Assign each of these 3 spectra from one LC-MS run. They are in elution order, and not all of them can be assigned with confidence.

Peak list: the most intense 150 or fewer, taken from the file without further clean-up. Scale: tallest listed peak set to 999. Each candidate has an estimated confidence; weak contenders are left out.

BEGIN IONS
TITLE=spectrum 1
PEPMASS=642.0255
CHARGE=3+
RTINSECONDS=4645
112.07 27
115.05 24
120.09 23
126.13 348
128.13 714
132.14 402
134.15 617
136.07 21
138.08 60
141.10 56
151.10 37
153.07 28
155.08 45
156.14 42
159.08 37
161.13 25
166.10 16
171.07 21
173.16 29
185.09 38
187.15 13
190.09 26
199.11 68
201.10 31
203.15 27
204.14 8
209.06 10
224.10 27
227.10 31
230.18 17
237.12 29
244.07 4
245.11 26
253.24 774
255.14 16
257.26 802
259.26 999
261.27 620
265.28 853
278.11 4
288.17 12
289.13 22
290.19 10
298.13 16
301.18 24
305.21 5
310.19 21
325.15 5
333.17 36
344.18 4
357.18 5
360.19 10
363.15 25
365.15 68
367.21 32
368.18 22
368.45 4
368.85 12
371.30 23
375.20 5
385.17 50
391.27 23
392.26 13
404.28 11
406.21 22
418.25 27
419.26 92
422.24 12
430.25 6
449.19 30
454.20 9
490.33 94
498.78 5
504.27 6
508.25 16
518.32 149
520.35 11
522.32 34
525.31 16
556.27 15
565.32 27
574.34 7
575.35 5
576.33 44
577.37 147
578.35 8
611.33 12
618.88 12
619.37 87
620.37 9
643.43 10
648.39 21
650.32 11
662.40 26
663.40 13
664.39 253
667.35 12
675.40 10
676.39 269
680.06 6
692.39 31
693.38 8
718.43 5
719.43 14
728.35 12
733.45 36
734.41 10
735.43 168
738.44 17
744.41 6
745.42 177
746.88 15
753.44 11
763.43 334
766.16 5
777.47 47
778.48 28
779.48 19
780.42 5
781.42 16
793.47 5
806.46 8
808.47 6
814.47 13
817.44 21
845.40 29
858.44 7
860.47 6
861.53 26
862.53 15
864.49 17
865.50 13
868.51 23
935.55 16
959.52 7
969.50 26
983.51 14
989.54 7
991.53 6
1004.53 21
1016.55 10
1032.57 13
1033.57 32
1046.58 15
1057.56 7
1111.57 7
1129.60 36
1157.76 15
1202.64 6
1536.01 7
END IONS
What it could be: {"(tmtpro)-GGVTGSPEASISGS(-h2o)K(tmtpro)": "90%"}
Labelled peaks: 126.13 is reporter ion | 128.13 is reporter ion | 132.14 is reporter ion | 134.15 is reporter ion | 385.17 is internal SPEA | 419.26 is b2 | 490.33 is a3 | 518.32 is b3 | 520.35 is y2 | 577.37 is y3 | 619.37 is b4 | 620.37 is b4 iso1 | 648.39 is a5 | 664.39 is y4 | 676.39 is b5 | 735.43 is a6 | 744.41 is y13-H2O++ | 745.42 is b6-H2O | 763.43 is b6 | 777.47 is y5 | 778.48 is y5 iso1 | 779.48 is y5 iso2 | 860.47 is b7 | 864.49 is y6 | 865.50 is y6 iso1 | 935.55 is y7 | 1046.58 is y8-H2O | 1129.60 is b10-H2O

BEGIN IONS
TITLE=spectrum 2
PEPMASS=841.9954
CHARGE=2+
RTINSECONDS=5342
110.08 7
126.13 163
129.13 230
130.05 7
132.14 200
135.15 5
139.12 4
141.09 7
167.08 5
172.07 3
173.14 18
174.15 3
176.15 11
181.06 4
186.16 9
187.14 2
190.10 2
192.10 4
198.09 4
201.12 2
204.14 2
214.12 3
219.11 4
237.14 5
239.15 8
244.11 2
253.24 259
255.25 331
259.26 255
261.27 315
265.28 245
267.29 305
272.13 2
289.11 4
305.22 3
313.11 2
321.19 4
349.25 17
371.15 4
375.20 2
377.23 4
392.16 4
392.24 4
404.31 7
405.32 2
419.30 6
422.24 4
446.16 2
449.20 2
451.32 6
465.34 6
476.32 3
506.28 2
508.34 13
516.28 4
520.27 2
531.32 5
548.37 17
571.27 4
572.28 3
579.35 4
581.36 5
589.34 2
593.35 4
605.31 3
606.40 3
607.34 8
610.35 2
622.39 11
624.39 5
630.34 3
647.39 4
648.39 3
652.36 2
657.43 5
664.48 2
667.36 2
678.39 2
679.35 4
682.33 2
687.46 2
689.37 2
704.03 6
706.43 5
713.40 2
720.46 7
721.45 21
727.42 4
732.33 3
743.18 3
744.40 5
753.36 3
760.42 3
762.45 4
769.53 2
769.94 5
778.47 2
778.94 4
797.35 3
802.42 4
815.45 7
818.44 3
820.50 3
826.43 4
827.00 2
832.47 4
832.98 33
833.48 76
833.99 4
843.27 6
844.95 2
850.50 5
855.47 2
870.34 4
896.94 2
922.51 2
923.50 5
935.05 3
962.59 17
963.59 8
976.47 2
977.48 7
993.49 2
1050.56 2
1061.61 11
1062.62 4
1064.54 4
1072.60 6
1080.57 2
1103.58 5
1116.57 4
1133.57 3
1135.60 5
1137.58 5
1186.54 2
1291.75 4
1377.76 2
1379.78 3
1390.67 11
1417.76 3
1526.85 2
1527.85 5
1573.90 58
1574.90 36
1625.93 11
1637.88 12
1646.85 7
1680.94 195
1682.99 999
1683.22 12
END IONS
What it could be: {"(tmtpro)-SNTIIEVNGK(tmtpro)": "70%"}
Labelled peaks: 126.13 is reporter ion | 129.13 is reporter ion | 132.14 is reporter ion | 135.15 is reporter ion | 392.24 is b1 | 451.32 is y1 | 506.28 is b2 | 508.34 is y2 | 579.35 is a3 | 589.34 is b3-H2O | 607.34 is b3 | 622.39 is y3 | 721.45 is y4 | 832.98 is p-H2O++ | 833.48 is p-NH3++ | 850.50 is y5 | 1061.61 is b7 | 1062.62 is b7 iso1 | 1291.75 is y9 | 1682.99 is p

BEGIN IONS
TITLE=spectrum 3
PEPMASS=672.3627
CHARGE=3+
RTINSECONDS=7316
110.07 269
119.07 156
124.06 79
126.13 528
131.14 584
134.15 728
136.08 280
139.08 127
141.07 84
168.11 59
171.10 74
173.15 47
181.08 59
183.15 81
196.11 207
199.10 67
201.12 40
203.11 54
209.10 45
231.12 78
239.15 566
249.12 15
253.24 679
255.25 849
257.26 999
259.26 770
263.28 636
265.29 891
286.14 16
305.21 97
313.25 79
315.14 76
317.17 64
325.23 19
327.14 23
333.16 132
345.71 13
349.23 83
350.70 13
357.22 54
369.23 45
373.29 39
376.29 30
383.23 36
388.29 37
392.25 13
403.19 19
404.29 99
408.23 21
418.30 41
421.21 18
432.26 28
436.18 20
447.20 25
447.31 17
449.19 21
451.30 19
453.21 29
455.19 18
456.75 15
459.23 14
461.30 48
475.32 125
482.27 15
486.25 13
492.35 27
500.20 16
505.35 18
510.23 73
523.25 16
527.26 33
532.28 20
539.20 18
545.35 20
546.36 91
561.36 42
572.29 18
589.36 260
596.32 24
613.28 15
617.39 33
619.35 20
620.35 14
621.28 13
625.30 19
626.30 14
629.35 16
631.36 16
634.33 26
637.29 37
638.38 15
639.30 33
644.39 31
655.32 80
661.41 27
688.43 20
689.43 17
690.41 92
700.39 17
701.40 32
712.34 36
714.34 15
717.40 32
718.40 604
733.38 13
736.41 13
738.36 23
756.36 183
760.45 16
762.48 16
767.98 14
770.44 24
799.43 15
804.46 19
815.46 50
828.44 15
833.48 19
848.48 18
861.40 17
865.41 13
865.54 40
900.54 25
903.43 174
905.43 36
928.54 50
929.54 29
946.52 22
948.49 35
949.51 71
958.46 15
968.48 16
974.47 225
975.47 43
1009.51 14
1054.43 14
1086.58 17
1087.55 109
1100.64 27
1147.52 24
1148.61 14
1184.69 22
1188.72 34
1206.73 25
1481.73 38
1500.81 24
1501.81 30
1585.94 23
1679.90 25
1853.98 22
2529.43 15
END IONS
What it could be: {"(tmtpro)-VANEPILAFTQGS(-h2o)PER": "55%", "(tmtpro)-VANEPILAFTQGSPE(-h2o)R": "30%"}
Labelled peaks under the best match: 126.13 is reporter ion | 131.14 is reporter ion | 134.15 is reporter ion | 305.21 is intact tag | 376.29 is a1 | 404.29 is b1 | 475.32 is b2 | 510.23 is y5-NH3 | 527.26 is y5 | 561.36 is a3 | 589.36 is b3 | 655.32 is y6 | 690.41 is a4 | 700.39 is b4-H2O | 718.40 is b4 | 738.36 is y7-H2O | 756.36 is y7 | 815.46 is b5 | 900.54 is a6 | 903.43 is y8 | 928.54 is b6 | 929.54 is b6 iso1 | 974.47 is y9 | 975.47 is y9 iso1 | 1087.55 is y10

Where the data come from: The sample was taken from Cricetulus griseus. Proteins were subjected to digestion with trypsin. Acquired on timsTOF Pro.